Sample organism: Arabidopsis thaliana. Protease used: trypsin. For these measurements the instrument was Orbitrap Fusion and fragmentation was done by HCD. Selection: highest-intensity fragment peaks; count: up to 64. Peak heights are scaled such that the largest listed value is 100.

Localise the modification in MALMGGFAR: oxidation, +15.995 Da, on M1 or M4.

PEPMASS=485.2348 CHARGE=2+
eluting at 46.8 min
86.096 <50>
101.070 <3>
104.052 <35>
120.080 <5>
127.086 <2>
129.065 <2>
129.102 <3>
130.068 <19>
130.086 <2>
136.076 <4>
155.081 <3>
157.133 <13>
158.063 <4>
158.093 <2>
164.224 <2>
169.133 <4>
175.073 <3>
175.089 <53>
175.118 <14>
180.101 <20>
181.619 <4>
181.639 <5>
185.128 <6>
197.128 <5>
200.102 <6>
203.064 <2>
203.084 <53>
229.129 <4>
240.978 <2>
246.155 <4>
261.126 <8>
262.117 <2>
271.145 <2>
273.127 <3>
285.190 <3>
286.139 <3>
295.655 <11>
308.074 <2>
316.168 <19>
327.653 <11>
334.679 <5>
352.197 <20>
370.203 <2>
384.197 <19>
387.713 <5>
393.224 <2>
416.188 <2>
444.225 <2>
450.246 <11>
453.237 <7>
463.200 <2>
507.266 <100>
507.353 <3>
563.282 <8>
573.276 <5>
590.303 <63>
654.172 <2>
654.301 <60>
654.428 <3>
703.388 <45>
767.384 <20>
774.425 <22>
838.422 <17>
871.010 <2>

M4 is the site: MALM[+15.9949]GGFAR. Ion evidence (b2 at 203.084, y6 at 654.301 and y7 at 767.384) fits M4, not M1.

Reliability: almost certain, 99%
Peak assignments: 86.096 L/I immonium, 104.052 M immonium, 120.080 F immonium, 157.133 internal AL-28, 158.093 y1-17, 175.089 a2, 175.118 y1, 185.128 internal AL, 203.084 b2, 229.129 y2-17, 246.155 y2, 261.126 internal LM[+15.9949], 262.117 internal GGF, 295.655 y6-64^2, 316.168 b3, 327.653 y6^2, 352.197 y7-64^2, 384.197 y7^2, 393.224 y3, 450.246 y4, 453.237 precursor-64^2, 463.200 b4, 507.266 y5, 590.303 y6-64, 654.301 y6, 703.388 y7-64, 767.384 y7, 774.425 y8-64, 838.422 y8